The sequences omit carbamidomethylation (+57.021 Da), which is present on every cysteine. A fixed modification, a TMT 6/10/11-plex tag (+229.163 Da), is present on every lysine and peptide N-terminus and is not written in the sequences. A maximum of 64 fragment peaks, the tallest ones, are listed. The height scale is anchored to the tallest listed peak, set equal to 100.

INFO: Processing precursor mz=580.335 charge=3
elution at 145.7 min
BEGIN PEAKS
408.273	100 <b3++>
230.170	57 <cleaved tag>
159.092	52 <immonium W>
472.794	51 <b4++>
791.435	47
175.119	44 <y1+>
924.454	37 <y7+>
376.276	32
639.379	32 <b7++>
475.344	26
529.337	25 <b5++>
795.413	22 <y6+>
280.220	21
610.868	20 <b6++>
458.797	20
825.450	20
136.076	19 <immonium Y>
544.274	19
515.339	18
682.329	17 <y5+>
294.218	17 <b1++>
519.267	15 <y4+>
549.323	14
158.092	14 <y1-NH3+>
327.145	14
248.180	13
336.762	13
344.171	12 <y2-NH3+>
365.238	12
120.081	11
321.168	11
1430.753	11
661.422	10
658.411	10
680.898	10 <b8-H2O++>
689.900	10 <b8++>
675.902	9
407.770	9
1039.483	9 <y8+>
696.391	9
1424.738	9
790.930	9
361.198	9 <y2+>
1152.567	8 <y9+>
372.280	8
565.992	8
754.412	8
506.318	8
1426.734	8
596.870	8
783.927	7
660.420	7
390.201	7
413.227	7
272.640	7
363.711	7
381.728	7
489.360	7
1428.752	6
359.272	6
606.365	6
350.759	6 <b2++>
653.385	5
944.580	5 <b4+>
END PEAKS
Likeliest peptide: KLDELYGTWR - firm
Modified residues: only the fixed ones
Monoisotopic mass: 1737.9820 Da
Protein match: Large ribosomal subunit protein uL4 (RPL4, P36578)
Location: 259-268
Protein's organism: Homo sapiens
Precursor neutral mass: 1737.983 Da
Order taken from the database: none

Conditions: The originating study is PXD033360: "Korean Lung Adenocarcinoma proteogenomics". The sample analysed here came from Homo sapiens. Protease: trypsin. Recorded with HCD fragmentation (instrument: Q Exactive).